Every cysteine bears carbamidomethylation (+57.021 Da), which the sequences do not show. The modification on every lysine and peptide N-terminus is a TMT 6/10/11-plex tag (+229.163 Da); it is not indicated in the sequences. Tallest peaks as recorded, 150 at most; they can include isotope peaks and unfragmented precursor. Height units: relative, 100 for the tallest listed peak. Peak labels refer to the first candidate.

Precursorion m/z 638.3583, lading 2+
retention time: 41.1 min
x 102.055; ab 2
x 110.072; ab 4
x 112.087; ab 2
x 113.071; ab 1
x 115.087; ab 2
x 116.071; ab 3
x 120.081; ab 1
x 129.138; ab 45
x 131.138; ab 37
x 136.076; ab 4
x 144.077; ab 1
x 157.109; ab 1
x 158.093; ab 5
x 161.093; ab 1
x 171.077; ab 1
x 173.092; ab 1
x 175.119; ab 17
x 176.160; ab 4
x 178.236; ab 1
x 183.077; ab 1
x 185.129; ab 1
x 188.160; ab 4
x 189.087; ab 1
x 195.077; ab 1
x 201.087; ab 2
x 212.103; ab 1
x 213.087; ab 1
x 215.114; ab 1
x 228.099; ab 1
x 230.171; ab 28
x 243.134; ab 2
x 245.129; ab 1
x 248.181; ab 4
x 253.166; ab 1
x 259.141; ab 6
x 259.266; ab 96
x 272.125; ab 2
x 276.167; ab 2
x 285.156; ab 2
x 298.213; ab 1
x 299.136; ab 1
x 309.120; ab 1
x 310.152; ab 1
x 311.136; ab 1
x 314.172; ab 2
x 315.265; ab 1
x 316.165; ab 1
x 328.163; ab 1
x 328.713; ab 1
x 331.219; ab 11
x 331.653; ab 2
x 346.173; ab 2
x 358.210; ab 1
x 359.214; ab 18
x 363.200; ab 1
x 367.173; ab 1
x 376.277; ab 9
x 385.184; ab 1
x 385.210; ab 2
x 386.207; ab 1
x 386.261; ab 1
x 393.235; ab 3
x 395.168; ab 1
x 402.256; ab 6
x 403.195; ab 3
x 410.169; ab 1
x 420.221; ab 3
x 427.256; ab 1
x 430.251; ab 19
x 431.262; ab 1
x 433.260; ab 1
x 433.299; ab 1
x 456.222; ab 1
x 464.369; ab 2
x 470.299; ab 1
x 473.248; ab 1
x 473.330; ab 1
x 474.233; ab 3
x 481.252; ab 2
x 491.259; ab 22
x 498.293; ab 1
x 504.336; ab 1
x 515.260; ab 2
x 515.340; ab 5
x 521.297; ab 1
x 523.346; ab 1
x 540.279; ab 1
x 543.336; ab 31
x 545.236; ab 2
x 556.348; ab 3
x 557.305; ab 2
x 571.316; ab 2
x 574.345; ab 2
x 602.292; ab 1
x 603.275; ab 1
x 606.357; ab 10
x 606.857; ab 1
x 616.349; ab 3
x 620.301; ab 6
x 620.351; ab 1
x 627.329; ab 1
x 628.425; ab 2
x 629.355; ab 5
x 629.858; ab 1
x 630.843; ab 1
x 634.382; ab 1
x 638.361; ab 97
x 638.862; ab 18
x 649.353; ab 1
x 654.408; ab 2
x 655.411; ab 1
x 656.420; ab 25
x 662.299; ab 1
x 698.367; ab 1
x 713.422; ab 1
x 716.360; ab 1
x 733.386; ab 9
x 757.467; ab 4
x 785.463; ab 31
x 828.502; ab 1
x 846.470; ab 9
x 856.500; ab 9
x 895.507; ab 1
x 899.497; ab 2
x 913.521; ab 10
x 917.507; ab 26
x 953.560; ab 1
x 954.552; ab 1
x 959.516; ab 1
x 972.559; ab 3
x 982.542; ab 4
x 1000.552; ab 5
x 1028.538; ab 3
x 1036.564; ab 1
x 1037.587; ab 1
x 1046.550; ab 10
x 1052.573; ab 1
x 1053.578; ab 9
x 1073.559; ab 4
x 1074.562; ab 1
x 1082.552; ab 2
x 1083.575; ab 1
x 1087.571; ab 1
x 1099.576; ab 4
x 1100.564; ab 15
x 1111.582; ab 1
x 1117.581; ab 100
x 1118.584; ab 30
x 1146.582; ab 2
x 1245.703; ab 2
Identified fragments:
- y1, 175.119
- y2, 276.167
- y3, 363.200
- y4, 420.221
- y5, 491.259
- y6, 620.301
- y7, 733.386
- y8, 846.470
- y9, 917.507
- b1, 359.214
- b2, 430.251
- b3, 543.336
- b4, 656.420
- b5, 785.463
- b6, 856.500
- b7, 913.521
- b8, 1000.552
- y1-H2O, 157.109
- y1-NH3, 158.093
- y2-NH3, 259.141
- y3-NH3, 346.173
- y4-NH3, 403.195
- y5-H2O, 473.248
- y5-NH3, 474.233
- y6-H2O, 602.292
- y6-NH3, 603.275
- y7-NH3, 716.360
- y9-H2O, 899.497
- b7-H2O, 895.507
- b8-H2O, 982.542
- a1, 331.219
- a2, 402.256
- a3, 515.340
- a4, 628.425
- a5, 757.467
- a6, 828.502
- a8, 972.559
- p-H2O 2+, 629.355
- p 2+, 638.361
- internal-ST-CO, 161.093
- internal-ST-H2O, 171.077
- internal-EA-CO, 173.092
- internal-EA-H2O, 183.077
- internal-AL, 185.129
- internal-ST, 189.087
- internal-EA, 201.087
- internal-LE, 243.134
- internal-ALL, 298.213
- internal-LEA, 314.172
- internal-ALLE, 427.256
- immonium E, 102.055
- immonium R-NH3, 112.087
- cleaved tag, 230.171
- tag reporter, 129.138
- tag reporter, 131.138
- p-H2O 2+ M+1, 629.858
- p 2+ M+1, 638.862
Proposed peptide: EALLEAGSTR (very strong)
PTMs: only the fixed ones
Elemental formula: C51[13C]4H95N14[15N]O19
Theoretical neutral mass: 1274.7033 Da
Mass error: -1.0 ppm
Share of listed intensity explained: 58%
Cleavages seen: 9 of 9
Species: Bacillus subtilis
Measured neutral mass: 1274.702 Da

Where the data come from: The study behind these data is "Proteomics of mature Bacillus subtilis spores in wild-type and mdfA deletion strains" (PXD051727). Organism(s): Bacillus subtilis PY79. Sample details: strain: PY79; material: mature spores; extract: high pH reversed-phase peptide fraction; fraction: 2. The digestion used trypsin. Spectra from Orbitrap Fusion.